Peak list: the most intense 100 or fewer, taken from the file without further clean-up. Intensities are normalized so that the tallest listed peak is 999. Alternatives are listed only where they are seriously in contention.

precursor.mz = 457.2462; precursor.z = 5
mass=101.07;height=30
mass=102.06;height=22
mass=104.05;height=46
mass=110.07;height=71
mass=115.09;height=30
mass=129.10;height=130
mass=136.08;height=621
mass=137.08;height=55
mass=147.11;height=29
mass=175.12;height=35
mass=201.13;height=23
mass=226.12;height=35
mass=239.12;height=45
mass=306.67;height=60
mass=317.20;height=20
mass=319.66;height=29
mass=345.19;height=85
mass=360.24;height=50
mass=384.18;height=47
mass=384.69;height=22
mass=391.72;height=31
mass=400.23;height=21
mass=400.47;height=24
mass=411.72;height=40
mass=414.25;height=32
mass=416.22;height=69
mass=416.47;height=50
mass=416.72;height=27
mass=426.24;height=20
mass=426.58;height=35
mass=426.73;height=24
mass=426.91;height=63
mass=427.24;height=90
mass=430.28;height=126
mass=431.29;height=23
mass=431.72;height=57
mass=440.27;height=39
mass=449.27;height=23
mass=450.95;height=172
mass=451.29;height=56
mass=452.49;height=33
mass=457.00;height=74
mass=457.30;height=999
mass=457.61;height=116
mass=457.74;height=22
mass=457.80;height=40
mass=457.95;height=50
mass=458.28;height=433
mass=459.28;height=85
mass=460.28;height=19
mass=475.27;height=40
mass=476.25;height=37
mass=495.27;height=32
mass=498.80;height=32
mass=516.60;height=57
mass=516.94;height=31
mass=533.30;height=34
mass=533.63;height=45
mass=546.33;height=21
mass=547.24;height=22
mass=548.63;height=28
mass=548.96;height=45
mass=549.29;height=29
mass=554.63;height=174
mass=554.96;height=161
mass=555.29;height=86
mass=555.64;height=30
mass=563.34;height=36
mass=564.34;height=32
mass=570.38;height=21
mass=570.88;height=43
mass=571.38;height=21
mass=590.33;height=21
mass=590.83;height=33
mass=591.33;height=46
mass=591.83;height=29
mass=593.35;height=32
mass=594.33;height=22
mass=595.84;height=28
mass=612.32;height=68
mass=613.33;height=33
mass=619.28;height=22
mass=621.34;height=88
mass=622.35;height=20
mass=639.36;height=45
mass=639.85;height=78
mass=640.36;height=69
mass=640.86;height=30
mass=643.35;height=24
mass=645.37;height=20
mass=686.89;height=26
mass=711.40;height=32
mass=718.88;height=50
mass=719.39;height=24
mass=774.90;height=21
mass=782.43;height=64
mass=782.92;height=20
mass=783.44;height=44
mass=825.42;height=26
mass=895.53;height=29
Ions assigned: 147.11 y1, 360.24 y3, 475.27 y4, 612.32 y5, 306.67 y5(2+), 711.40 y6, 782.43 y7, 391.72 y7(2+), 895.53 y8, 498.80 y9(2+), 595.84 y11(2+), 645.37 y12(2+), 718.88 y13(2+), 782.92 y14(2+), 554.63 y15(3+), 345.19 b3, 621.34 b5, 129.10 y1-18, 594.33 y5-18, 686.89 y13-64(2+), 440.27 b4-18, 317.20 a3, 593.35 a5, 101.07 imm Q, 104.05 imm M, 110.07 imm H, 136.08 imm Y, 137.08 imm Y iso1, 554.96 y15(3+) iso1, 555.29 y15(3+) iso2, 783.44 y7 iso1
Candidates, best first:
1. RSTIYPQM[Oxidation]VGHTIAVHDGRK | 99%
Chemical formula: C98H160N32O29S; Calculated monoisotopic mass: 2281.1750 Da; Backbone bonds with an ion: 14 of 19; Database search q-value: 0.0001; Source protein: Small ribosomal subunit protein uS19 (rpsS, A0A8S0Y1Z7); Neutral mass: 2281.195 Da; Residues whose order the peaks leave open: R1-T3, I4-Y5, G10-H11, G18-R19

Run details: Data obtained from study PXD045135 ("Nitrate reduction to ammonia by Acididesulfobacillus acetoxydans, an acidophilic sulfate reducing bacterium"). Species sampled: Acididesulfobacillus acetoxydans. Enzymatic digestion was performed using trypsin. MS/MS on Orbitrap Exploris 480, fragmentation by HCD.